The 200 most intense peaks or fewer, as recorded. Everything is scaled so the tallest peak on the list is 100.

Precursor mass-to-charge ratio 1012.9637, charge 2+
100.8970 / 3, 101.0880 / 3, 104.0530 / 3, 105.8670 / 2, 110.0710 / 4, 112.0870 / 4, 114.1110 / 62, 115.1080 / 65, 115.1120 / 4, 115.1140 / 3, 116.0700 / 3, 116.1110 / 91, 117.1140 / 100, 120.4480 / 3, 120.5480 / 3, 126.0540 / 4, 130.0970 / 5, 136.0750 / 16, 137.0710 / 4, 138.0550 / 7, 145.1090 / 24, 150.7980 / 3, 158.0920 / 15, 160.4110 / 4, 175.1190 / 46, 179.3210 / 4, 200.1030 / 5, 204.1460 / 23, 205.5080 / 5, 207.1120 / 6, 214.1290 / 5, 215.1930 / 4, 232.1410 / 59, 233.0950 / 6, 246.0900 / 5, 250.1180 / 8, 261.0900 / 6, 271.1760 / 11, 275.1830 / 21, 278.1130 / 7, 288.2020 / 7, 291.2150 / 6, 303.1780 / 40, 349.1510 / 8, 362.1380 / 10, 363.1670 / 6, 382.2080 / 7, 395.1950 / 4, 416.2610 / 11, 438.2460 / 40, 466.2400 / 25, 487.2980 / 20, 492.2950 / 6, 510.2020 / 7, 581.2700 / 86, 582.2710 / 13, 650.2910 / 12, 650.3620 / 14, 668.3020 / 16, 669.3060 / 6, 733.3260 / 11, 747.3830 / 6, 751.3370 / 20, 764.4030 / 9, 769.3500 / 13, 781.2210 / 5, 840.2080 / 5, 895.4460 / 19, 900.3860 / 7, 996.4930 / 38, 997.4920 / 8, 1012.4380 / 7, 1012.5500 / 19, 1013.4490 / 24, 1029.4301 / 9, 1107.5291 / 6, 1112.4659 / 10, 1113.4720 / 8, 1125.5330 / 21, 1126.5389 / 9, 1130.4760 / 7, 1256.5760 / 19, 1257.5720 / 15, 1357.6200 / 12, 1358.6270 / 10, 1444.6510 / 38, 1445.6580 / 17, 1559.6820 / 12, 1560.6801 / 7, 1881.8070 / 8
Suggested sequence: [iTRAQ4plex]-SAYDSTMETMNYAQIR
Probability correct: 99%
Monoisotopic mass: 2023.9101 Da
Explained intensity: 88%
Cleavages seen: 15 of 15
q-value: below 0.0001
Measured neutral mass: 2023.913 Da
Order not shown by the fragments: none
Assigned peaks:
m/z 175.1190: y1
m/z 288.2020: y2
m/z 416.2610: y3
m/z 487.2980: y4
m/z 650.3620: y5
m/z 764.4030: y6
m/z 895.4460: y7
m/z 996.4930: y8
m/z 1125.5330: y9
m/z 1256.5760: y10
m/z 1357.6200: y11
m/z 1444.6510: y12
m/z 1559.6820: y13
m/z 232.1410: b1
m/z 303.1780: b2
m/z 466.2400: b3
m/z 581.2700: b4
m/z 668.3020: b5
m/z 769.3500: b6
m/z 900.3860: b7
m/z 1029.4301: b8
m/z 1130.4760: b9
m/z 158.0920: y1-NH3
m/z 271.1760: y2-NH3
m/z 747.3830: y6-NH3
m/z 1107.5291: y9-H2O
m/z 650.2910: b5-H2O
m/z 751.3370: b6-H2O
m/z 1112.4659: b9-H2O
m/z 204.1460: a1
m/z 275.1830: a2
m/z 438.2460: a3
m/z 200.1030: internal AQ
m/z 233.0950: internal TM
m/z 246.0900: internal MN
m/z 250.1180: internal NY-CO
m/z 261.0900: internal ME
m/z 278.1130: internal NY
m/z 349.1510: internal NYA
m/z 362.1380: internal TME
m/z 363.1670: internal YAQ
m/z 510.2020: internal TMNY
m/z 104.0530: imm(M)
m/z 112.0870: imm(R-NH3)
m/z 136.0750: imm(Y)
m/z 145.1090: whole tag
m/z 114.1110: tag reporter
m/z 115.1080: tag reporter
m/z 115.1120: tag reporter
m/z 115.1140: tag reporter
m/z 116.1110: tag reporter
m/z 117.1140: tag reporter
m/z 582.2710: b4 isotope
m/z 669.3060: b5 isotope
m/z 997.4920: y8 isotope
m/z 1113.4720: b9-H2O isotope
m/z 1126.5389: y9 isotope
m/z 1257.5720: y10 isotope
m/z 1358.6270: y11 isotope
m/z 1445.6580: y12 isotope
m/z 1560.6801: y13 isotope

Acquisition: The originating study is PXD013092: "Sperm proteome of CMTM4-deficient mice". The analysed material came from Mus musculus. Recorded for this sample: material: sperm; itraq mix: Cmtm4 knockout and wild type. The digesting enzyme was trypsin. Instrument = Q Exactive.